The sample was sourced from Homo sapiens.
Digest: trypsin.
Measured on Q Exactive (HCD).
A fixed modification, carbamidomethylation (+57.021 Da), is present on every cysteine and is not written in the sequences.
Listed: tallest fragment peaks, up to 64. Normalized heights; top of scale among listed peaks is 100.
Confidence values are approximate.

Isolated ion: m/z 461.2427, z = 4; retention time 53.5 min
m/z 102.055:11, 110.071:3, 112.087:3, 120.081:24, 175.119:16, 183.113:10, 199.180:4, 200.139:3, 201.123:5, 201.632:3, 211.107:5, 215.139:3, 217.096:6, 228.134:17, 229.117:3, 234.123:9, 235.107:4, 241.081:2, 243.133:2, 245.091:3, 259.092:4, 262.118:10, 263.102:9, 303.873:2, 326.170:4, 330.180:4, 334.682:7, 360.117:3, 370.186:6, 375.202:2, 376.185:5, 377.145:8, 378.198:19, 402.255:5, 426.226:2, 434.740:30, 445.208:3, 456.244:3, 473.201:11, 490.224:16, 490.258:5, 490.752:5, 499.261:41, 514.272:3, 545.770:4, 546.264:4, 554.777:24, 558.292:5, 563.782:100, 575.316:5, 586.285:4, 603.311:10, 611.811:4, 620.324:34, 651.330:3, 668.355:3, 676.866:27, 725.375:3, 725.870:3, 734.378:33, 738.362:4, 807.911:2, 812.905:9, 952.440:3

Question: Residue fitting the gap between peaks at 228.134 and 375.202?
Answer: gap=147.068; residue=phenylalanine (F); residue mass=147.068

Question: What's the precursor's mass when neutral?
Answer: The expression (m/z − 1.00728) × 4 evaluates to 1840.942 Da.

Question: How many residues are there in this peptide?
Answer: 15 residues.

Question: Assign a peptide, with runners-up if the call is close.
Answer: LNFDLIQ(deam)ELSHEARR 0.99

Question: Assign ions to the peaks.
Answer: 102.055 -> immonium E, 110.071 -> immonium H, 112.087 -> immonium R-NH3, 120.081 -> immonium F, 175.119 -> y1, 183.113 -> internal LS-H2O, 200.139 -> a2, 201.123 -> internal LS, 201.632 -> y3 2+, 211.107 -> b2-NH3, 215.139 -> internal IQ(deam)-CO, 228.134 -> b2, 229.117 -> internal DL, 234.123 -> internal NF-CO, 235.107 -> internal FD-CO, 241.081 -> internal Q(deam)E-H2O, 243.133 -> internal IQ(deam), 259.092 -> internal Q(deam)E, 262.118 -> internal NF, 263.102 -> internal FD, 326.170 -> y5-NH3 2+, 334.682 -> y5 2+, 375.202 -> b3, 376.185 -> internal FDL, 377.145 -> internal NFD, 378.198 -> y6 2+, 402.255 -> y3, 426.226 -> y7-NH3 2+, 434.740 -> y7 2+, 473.201 -> b4-NH3, 490.224 -> b4, 490.258 -> y8-H2O 2+, 490.752 -> y8-NH3 2+, 499.261 -> y8 2+, 514.272 -> y4-NH3, 554.777 -> y9-H2O 2+, 563.782 -> y9 2+, 575.316 -> a5, 586.285 -> b5-NH3, 603.311 -> b5, 611.811 -> y10-NH3 2+, 620.324 -> y10 2+, 651.330 -> y5-NH3, 668.355 -> y5, 676.866 -> y11 2+, 725.375 -> y12-H2O 2+, 725.870 -> y12-NH3 2+, 734.378 -> y12 2+, 738.362 -> y6-NH3, 807.911 -> y13 2+

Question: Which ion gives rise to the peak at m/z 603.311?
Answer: The peak at m/z 603.311 belongs to b5, i.e. the first 5 residues (LNFDL), charge 1+.

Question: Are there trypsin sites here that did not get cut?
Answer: 1, after R14.

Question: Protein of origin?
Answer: Myosin-binding protein C, cardiac-type (MYBPC3, Q14896), residues 821 to 835.